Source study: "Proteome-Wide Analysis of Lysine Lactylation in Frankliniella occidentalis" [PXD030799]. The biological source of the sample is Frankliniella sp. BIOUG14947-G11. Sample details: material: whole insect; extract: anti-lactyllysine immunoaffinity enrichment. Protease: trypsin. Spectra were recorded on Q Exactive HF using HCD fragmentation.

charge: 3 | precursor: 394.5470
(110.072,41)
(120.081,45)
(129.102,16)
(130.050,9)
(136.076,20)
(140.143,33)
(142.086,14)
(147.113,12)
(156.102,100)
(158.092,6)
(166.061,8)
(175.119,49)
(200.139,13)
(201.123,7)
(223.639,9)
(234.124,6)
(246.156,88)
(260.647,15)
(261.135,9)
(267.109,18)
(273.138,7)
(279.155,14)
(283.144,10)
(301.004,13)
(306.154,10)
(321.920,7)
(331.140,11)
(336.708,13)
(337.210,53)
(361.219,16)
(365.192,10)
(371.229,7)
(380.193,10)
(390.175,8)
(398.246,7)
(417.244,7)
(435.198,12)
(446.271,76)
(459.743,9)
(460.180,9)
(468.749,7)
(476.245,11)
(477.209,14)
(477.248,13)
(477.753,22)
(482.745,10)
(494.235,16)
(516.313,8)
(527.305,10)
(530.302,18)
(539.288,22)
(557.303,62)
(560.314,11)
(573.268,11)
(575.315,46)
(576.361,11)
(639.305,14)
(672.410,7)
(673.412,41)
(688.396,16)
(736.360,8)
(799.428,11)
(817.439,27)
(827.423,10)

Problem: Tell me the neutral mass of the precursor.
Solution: 1180.619 Da, found by subtracting 1.00728 from the m/z and multiplying the difference by 3.

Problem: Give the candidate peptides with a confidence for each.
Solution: NIHEIEK(lac)AR
Probability correct: 90%
Other possibilities: none

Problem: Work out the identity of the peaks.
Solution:
110.072 Imm-H
158.092 y1-NH3
175.119 y1
200.139 a2
223.639 y3^2
246.156 y2
267.109 internal-HE
279.155 y4-H2O^2
365.192 b3
380.193 internal-IHE
446.271 y3
477.209 b4-NH3
477.753 y7^2
494.235 b4
557.303 y4-H2O
575.315 y4
688.396 y5
736.360 b6
799.428 y6-H2O
817.439 y6

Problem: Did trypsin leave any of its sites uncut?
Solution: Missed sites: 0.

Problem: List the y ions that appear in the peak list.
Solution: y1, y2, y3, y4, y5, y6 and y7.

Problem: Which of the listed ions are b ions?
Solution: b3, b4 and b6.

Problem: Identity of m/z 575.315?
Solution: The signal at m/z 575.315 is annotated y4: the last 4 residues (EKAR), charge 1+.